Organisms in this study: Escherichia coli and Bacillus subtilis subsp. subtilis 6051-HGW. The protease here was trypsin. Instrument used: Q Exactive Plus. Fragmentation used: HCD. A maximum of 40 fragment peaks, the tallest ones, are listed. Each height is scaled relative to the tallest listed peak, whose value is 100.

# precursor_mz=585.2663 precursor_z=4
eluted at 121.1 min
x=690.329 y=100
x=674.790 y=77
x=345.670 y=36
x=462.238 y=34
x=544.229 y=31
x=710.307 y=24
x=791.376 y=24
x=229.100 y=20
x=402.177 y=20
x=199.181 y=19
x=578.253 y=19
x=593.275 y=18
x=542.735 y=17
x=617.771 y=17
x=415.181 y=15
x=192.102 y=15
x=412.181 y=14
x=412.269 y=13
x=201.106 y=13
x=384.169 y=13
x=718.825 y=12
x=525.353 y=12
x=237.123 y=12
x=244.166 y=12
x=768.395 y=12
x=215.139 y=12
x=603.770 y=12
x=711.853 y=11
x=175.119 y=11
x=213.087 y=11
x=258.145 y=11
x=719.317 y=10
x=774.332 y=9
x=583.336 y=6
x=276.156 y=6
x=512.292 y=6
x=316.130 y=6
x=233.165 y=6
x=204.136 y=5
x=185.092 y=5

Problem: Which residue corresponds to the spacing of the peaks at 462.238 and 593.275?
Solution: The residue matching the gap of 131.037 is methionine (M), residue mass 131.040.

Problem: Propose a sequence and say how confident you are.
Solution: YTHFDAGTHGFNAQTPMWEK
ID confidence: high, 99%

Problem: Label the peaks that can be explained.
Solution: 276.16 y2; 462.24 y3; 593.28 y4; 690.33 y5; 345.67 y5++; 791.38 y6; 402.18 b3; 544.23 b10++; 617.77 b11++; 412.18 b11+++; 674.79 b12++; 710.31 b13++; 774.33 b14++; 258.15 y2-H2O; 384.17 b3-H2O; 237.12 a2; 201.11 int. PM-CO; 229.10 int. PM; 316.13 int. WE; 415.18 int. PMW

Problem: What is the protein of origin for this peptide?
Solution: UPF0304 protein YfbU (yfbU, Q8XCV1, Escherichia coli), residues 117 to 136.

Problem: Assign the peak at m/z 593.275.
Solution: What appears at m/z 593.275 is y4, namely the last 4 residues (MWEK), charge 1+.